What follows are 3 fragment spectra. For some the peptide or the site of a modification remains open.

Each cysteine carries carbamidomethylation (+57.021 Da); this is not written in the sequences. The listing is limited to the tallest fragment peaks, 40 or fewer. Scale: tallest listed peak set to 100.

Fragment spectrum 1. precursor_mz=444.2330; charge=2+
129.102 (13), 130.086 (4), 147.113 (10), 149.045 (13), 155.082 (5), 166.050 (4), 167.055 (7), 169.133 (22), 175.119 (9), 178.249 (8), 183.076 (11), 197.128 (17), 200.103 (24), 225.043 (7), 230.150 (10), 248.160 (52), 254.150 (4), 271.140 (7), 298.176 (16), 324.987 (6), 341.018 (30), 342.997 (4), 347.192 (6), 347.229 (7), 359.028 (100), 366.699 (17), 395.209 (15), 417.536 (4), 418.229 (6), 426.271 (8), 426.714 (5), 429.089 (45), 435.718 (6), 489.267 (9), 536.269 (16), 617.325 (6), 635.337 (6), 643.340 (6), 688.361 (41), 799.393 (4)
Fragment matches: 147.11 [y1], 347.19 [y3], 418.23 [y4], 489.27 [y5], 617.33 [y6], 688.36 [y7], 200.10 [b2], 271.14 [b3], 129.10 [y1-H2O], 130.09 [y1-NH3], 799.39 [y8-NH3], 183.08 [b2-NH3], 435.72 [precursor-NH3++]
ID: AQAQAAAEK [0.99]
Monoisotopic mass: 886.4508 Da
Error: +0.7 ppm
Protein match: Plectin (PLEC, Q15149)
Order not shown by the fragments: A1-Q2, A7-E8

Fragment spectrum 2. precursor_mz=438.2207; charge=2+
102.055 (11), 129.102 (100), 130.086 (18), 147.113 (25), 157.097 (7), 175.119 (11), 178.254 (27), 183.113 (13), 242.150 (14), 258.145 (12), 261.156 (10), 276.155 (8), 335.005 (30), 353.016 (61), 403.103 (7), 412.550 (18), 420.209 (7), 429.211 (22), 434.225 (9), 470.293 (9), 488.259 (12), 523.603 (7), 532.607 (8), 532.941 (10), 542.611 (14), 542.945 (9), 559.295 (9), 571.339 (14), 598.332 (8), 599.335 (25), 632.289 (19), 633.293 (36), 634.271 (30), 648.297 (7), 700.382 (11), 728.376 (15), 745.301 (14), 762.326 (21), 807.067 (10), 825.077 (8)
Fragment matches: 175.12 [y1], 488.26 [y6], 559.30 [y7], 429.21 [precursor-H2O++]
ID: SGATAGAAGGR [0.75]

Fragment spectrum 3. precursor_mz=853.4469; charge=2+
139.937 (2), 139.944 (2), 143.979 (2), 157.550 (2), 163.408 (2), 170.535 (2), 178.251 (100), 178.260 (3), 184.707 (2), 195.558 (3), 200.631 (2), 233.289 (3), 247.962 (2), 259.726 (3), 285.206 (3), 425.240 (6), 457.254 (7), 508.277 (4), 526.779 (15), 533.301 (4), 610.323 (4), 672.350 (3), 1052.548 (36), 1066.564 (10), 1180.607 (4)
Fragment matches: nothing assigned
ID: unassigned

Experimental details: The material is from Homo sapiens. Digest: trypsin. The peptide ions were fragmented by HCD; the mass spectrometer was Orbitrap Fusion Lumos.